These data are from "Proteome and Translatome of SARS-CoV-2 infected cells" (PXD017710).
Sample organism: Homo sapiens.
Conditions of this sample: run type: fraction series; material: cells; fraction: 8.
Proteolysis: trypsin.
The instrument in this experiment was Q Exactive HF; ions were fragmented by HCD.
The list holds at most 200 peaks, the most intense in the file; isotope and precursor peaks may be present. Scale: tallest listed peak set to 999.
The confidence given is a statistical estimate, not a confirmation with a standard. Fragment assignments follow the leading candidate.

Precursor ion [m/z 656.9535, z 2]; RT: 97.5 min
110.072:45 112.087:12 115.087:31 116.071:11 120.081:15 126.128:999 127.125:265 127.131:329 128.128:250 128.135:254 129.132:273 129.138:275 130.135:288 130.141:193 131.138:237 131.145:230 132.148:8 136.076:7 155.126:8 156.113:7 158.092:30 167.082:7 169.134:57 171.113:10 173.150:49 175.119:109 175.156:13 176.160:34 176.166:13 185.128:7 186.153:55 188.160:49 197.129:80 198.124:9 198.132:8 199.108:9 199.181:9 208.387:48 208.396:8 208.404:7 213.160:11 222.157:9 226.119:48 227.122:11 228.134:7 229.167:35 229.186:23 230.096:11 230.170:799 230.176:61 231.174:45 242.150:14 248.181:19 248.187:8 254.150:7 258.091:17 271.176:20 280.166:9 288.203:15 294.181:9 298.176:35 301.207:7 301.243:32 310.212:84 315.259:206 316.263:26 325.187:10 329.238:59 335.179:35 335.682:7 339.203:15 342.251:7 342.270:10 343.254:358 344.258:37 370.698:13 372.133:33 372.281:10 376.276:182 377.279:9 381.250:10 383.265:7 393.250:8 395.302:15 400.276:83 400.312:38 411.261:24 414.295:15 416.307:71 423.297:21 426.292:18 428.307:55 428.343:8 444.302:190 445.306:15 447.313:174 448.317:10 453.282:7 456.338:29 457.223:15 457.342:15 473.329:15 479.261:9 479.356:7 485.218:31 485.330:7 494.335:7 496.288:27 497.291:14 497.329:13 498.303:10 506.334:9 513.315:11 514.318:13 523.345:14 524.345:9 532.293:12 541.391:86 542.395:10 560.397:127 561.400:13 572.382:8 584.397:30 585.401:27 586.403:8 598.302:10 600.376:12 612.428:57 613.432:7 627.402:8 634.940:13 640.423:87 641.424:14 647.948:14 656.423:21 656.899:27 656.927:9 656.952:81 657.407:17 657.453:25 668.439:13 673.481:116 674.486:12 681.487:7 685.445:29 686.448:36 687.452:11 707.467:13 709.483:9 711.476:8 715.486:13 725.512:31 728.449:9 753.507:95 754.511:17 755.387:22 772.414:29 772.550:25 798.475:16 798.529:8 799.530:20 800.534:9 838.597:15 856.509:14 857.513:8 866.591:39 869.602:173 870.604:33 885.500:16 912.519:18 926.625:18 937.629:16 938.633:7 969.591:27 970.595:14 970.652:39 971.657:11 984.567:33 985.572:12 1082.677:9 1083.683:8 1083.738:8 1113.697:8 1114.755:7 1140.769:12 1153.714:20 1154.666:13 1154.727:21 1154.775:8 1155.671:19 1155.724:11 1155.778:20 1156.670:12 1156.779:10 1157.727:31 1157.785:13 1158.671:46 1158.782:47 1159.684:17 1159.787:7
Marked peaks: y1 = 376.276 | y2 = 447.313 | y3 = 560.397 | y4 = 673.481 | y5 = 772.550 | y6 = 869.602 | y7 = 970.652 | b1 = 343.254 | b2 = 444.302 | b4 = 640.423 | b5 = 753.507 | b6 = 866.591 | b7 = 937.629 | b2-H2O = 426.292 | b3-H2O = 523.345 | a1 = 315.259 | a2 = 416.307 | a4 = 612.428 | a5 = 725.512 | a6 = 838.597 | p-H2O++ = 647.948 | p++ = 656.952 | TPV-H2O internal = 280.166 | TPV internal = 298.176 | PVL internal = 310.212 | TPVL internal = 411.261 | PVLL internal = 423.297 | PVLLA internal = 494.335 | whole tag = 230.170 | reporter = 126.128 | reporter = 127.125 | reporter = 127.131 | reporter = 128.128 | reporter = 128.135 | reporter = 129.132 | reporter = 129.138 | reporter = 130.135 | reporter = 130.141 | reporter = 131.138 | reporter = 131.145 | reporter isotope = 132.148 | whole tag isotope = 231.174 | a1 isotope = 316.263 | b1 isotope = 344.258 | y1 isotope = 377.279 | b2 isotope = 445.306 | y2 isotope = 448.317 | b3-H2O isotope = 524.345 | y3 isotope = 561.400 | a4 isotope = 613.432 | b4 isotope = 641.424 | p++ isotope = 657.453 | y4 isotope = 674.486 | b5 isotope = 754.511 | y6 isotope = 870.604 | b7 isotope = 938.633 | y7 isotope = 971.657
Matches:
1. (tmt)-LTPVLLAK(tmt), probability 99%
Modifications: a TMT 6/10/11-plex tag on the N-terminus and a TMT 6/10/11-plex tag on K8
Molecular formula: C57[13C]8H115N11[15N]2O14
Precursor mass error: +2.2 ppm
Bonds covered: 7 of 7
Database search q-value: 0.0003
From protein: Dynactin subunit 2 (DCTN2, Q13561)
Location: 133-140
Stretches of unproven order: none